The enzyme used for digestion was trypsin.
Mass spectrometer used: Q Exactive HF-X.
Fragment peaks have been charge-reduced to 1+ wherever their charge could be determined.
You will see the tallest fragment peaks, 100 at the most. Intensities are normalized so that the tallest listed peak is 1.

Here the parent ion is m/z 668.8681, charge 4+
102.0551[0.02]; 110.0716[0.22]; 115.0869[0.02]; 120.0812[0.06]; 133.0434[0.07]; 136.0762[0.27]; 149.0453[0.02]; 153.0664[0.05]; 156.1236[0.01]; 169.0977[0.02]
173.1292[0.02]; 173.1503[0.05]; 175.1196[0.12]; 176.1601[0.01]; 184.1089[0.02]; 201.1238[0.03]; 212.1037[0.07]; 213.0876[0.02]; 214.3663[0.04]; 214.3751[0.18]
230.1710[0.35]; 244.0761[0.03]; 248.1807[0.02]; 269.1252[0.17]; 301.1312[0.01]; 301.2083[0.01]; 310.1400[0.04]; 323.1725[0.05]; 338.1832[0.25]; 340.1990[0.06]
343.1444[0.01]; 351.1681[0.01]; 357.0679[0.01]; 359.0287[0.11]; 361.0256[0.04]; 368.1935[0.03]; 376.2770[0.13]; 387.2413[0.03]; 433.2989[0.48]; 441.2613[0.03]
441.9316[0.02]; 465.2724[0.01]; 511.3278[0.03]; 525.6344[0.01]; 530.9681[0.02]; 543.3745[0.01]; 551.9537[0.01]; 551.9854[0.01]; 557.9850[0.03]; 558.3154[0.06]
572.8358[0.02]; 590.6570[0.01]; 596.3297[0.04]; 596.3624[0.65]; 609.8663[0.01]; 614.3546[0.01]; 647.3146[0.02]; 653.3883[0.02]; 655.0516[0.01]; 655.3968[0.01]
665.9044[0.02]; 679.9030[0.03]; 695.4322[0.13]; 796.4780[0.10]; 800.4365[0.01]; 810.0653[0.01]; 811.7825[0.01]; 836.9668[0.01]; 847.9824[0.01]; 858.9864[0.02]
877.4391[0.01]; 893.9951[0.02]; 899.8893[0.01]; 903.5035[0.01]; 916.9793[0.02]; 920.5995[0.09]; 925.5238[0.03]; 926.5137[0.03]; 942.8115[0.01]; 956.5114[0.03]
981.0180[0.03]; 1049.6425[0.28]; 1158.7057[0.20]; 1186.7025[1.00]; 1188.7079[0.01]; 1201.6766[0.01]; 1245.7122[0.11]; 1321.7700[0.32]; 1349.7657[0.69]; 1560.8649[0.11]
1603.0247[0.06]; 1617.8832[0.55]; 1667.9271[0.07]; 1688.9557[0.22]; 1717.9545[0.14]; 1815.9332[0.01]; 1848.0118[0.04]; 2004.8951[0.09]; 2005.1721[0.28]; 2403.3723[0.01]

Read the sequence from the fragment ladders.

The neutral mass calculated from the precursor m/z 668.8681 and charge 4+ is 2671.443 Da.

y ladder (C-terminus first), start = water + proton (19.018):
y1 376.2770: +357.2592 = K(+229.16)
y2 433.2989: +57.0219 = G
y3 596.3624: +163.0635 = Y
y4 695.4322: +99.0698 = V
y5 796.4780: +101.0458 = T
y6 956.5114: +160.0334 = C(+57.02)
Delta (MH+ - last y): 1715.94 = an open gap

The b ions, taken from the N-terminus, build up from a proton (1.007):
b1 301.2083: +300.2010 = A with the terminal +229.16
b(n) 920.5995: +619.3912 = an open gap
b(n) 1049.6425: +129.0430 = E
b(n) 1186.7025: +137.0600 = H
b(n) 1349.7657: +163.0632 = Y
b(n) 1560.8649: +211.0992 = a gap, perhaps N + P
b(n) 1617.8832: +57.0183 = G

The complement of y 956.5114 lies 99.06 from b 1617.8832: V

That gives (tmt)-A<gap 619.3912>EHY<gap 211.0992>GVC(cam)TVYGK(tmt); these steps do not settle the rest.

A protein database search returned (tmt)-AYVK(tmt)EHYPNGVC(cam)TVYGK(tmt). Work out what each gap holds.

The gap of 619.3912 is YVK(tmt), calculated 619.390.
The gap of 211.0992 is PN, calculated 211.096.
Peptide mass: 2671.440 Da (calculated).

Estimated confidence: 0.99
Assignments: 1186.7025 (b6+), 1349.7657 (b7+), 596.3624 (y3+), 1617.8832 (b10+), 433.2989 (y2+), 230.1710 (whole tag), 1321.7700 (a7+), 1049.6425 (b5+), 136.0762 (immonium Y), 110.0716 (immonium H), 1158.7057 (a6+), 269.1252 (internal PNG), 376.2770 (y1+), 695.4322 (y4+), 1560.8649 (b9+), 796.4780 (y5+), 920.5995 (b4+), 212.1037 (internal PN), 133.0434 (immonium C(cam)), 368.1935 (internal PNGV), 956.5114 (y6+), 201.1238 (internal TV), 173.1292 (internal TV-CO), 184.1089 (internal PN-CO), 858.9864 (b11++), 102.0551 (immonium E), 800.4365 (b10-H2O++), 301.2083 (b1+), 301.1312 (internal HY)